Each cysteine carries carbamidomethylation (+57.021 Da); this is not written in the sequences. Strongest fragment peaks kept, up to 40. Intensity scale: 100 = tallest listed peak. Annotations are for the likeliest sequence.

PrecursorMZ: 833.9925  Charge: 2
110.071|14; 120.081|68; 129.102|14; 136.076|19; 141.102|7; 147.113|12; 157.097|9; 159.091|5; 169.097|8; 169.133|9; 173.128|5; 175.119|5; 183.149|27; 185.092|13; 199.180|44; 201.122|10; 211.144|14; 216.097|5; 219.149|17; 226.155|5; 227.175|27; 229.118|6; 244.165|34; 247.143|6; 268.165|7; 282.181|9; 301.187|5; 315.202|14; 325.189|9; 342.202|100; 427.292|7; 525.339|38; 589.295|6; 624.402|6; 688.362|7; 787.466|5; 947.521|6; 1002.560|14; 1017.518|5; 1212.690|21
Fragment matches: 147.113 (y1+), 244.165 (y2+), 315.202 (y3+), 525.339 (y5+), 624.402 (y6+), 787.466 (y7+), 1002.560 (y9+), 1212.690 (y11+), 227.175 (b2+), 342.202 (b3+), 129.102 (y1-H2O+), 226.155 (y2-H2O+), 199.180 (a2+), 141.102 (AP-CO internal), 169.097 (AP internal), 183.149 (LP-CO internal), 201.122 (ID-CO internal), 211.144 (LP internal), 216.097 (NT internal), 229.118 (ID internal), 282.181 (PIA internal), 325.189 (PIN internal), 589.295 (PINTY internal), 688.362 (PINTYV internal), 136.076 (imm. Y)
Rank 1: IIDLPINTYVPIAPK - 0.99
Modifications: none
Elemental formula: C80H131N17O21
Calculated mass: 1665.9705 Da
Mass error: -0.1 ppm
Explained intensity: 72%
Bond coverage: 10 of 14
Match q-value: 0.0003
Neutral mass: 1665.970 Da

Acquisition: Enzyme: trypsin. The mass spectrometer was Q Exactive. Note that fragments of known charge are reported as if singly charged.